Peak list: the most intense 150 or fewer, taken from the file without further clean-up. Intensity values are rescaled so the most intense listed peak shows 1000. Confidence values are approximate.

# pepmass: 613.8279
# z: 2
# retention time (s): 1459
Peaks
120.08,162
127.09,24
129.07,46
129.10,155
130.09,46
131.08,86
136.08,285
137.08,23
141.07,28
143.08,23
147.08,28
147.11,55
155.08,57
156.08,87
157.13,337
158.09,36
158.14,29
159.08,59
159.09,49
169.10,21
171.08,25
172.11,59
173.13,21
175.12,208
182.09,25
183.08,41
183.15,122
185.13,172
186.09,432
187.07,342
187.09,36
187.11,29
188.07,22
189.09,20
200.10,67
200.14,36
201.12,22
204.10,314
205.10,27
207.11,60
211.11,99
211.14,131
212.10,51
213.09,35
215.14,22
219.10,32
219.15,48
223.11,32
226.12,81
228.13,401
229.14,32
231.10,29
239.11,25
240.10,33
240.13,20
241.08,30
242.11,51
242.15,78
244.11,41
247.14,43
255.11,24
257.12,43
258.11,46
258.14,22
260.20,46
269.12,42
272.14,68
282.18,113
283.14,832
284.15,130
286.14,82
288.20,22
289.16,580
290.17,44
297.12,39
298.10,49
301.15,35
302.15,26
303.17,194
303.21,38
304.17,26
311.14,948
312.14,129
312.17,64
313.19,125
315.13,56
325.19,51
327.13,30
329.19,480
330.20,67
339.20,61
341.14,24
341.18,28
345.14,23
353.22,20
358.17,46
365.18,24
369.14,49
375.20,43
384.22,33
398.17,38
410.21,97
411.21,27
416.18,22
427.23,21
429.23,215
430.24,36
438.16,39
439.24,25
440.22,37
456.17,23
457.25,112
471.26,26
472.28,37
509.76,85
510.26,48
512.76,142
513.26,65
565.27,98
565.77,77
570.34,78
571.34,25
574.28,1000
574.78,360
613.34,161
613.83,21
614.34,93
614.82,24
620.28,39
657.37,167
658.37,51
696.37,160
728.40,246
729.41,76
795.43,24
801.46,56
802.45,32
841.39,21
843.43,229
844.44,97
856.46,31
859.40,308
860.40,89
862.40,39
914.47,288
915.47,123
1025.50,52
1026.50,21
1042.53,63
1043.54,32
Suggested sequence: ALQADASLQPGR
P(correct): 99%
Lower-ranked matches: none in contention
PTMs: none | Elemental formula: C51H87N17O18 | Mass error: -0.2 ppm | Explained intensity: 24% | Bond coverage: 9 of 11 | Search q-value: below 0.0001 | From protein: D-amino-acid oxidase (Dao, P18894) | Protein positions: 186-197 | Neutral mass: 1225.641 Da | Residues the ladder does not order: A1-L2, P10-G11
Matched peaks:
y1	175.12
y3	329.19
y4	457.25
y5	570.34
y6	657.37
y7	728.40
y8	843.43
y9	914.47
y10	1042.53
b2	185.13
b3	313.19
b4	384.22
y1-NH3	158.09
y3-NH3	312.17
y4-H2O	439.24
y4-NH3	440.22
y10-NH3	1025.50
y10-H2O 2+	512.76
a2	157.13
prec 2+	613.83
ADA internal	258.11
QAD internal	315.13
LQP internal	339.20
ADAS internal	345.14
a2 isotope	158.14
y3 isotope	330.20
y10-H2O 2+ isotope	513.26
y6 isotope	658.37
y7 isotope	729.41
y8 isotope	844.44
y9 isotope	915.47
y10-NH3 isotope	1026.50
y10 isotope	1043.54

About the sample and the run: The sample material stems from Mus musculus. Experimental condition: material: kidney mitochondrial membranes; genotype: wild type; health: healthy; time: age 4-5 weeks. Digestion: trypsin. For these measurements the instrument was Q Exactive HF and fragmentation was done by HCD.